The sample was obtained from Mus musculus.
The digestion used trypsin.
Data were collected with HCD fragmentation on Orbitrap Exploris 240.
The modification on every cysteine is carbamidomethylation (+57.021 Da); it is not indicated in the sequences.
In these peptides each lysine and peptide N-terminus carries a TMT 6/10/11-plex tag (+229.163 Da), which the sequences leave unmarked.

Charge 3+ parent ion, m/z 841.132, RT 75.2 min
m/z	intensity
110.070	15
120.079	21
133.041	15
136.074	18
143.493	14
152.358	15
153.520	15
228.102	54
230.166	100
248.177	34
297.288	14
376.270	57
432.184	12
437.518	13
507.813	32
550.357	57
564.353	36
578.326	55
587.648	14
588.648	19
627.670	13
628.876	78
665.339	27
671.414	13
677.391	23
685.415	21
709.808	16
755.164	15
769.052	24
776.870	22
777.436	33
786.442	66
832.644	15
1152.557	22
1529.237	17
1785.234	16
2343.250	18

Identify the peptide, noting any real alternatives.
1. LKAENLELSDLCVSDK (99%)

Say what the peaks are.
133.041 immonium C(cam); 230.166 tag ion; 376.270 y(1); 507.813 b(5)^2; 564.353 b(6)^2; 578.326 y(3); 628.876 b(7)^2; 677.391 y(4); 685.415 b(8)^2; 777.436 b(10)-H2O^2; 786.442 b(10)^2; 1152.557 y(8)

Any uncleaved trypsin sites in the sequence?
The missed-cleavage count is 1, with no cut after K2.

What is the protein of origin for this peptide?
EH domain-binding protein 1 (Ehbp1, Q69ZW3), residues 699 to 714.

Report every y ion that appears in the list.
y1, y3, y4 and y8.

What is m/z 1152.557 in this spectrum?
For m/z 1152.557, the assignment is y(8): the last 8 residues (SDLCVSDK), charge 1+.